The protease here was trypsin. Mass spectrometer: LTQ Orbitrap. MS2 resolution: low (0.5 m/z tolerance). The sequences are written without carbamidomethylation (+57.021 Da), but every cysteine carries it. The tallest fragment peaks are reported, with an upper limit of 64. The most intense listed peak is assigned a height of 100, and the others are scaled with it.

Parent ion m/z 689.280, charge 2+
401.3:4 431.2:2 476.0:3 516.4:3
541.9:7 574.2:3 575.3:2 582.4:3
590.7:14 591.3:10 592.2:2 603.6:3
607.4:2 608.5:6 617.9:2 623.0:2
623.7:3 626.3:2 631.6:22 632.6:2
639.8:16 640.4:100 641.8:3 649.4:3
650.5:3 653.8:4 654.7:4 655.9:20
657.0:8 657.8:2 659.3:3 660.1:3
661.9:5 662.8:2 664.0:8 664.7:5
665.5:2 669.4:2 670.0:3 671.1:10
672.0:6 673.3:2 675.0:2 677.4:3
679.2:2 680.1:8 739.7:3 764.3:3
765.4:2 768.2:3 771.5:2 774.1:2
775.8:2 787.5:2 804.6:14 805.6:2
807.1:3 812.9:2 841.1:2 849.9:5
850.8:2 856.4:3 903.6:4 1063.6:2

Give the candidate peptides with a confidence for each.
* M[Oxidation]S[Phospho]CVNSSDILR 0.99

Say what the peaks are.
y3 (401.3), y4 (516.4), b4 (574.2), prec-H3PO4^2+ (640.4), b5-NH3 (671.1), b6-H3PO4 (677.4), b7-H3PO4 (764.3), y7 (804.6), y7 isotope (805.6), y8 (903.6), y9 (1063.6)

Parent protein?
DUF3741 domain-containing protein (At4g26415, A0A1P8B4J0), residues 115 to 125; the same sequence is also encoded elsewhere (other genes: 1).

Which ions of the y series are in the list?
y3, y4, y7, y8 and y9.

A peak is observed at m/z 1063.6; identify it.
mz=1063.6; ion=y9; description=the last 9 residues (CVNSSDILR), charge 1+